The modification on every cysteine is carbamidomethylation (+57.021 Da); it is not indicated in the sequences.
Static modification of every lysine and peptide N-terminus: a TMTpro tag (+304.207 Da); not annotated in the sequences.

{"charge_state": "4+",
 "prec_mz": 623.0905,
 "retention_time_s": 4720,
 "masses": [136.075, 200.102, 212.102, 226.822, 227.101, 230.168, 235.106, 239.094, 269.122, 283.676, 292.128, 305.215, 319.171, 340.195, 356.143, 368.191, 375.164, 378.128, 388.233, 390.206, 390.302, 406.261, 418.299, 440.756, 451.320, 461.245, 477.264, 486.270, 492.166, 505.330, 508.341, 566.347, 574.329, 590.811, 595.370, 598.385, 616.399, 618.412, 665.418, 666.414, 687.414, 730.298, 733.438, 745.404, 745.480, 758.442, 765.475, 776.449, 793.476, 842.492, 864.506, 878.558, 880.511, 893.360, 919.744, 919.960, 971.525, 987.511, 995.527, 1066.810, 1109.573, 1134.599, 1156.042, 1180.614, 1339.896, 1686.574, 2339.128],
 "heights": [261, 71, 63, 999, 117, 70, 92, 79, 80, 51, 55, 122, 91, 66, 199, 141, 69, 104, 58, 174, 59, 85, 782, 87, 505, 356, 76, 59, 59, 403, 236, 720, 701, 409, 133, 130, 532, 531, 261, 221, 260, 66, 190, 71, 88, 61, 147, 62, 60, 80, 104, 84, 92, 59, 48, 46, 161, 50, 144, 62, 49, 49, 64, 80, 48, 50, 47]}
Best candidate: LPTPEEYQTYVAQVDK
Match probability: 99%
Modifications: only the fixed ones | Precursor error: -0.7 ppm | Share of listed intensity explained: 36% | Cleavages seen: 10 of 15 | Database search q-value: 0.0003 | Residues the ladder does not order: P2-T3, P4-E5, Q8-V11
Identified fragments: imm(Y) 136.075, y2++ 283.676, intact tag 305.215, internal PEE 356.143, y4-H2O++ 388.233, a1 390.302, b1 418.299, y1 451.320, y2 566.347, b3-H2O 598.385, b3 616.399, y3 665.418, y4-NH3 776.449, y4 793.476, b5 842.492, y5 864.506, b6 971.525, b7 1134.599

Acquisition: Proteins were subjected to digestion with trypsin. Instrument = Orbitrap Fusion Lumos.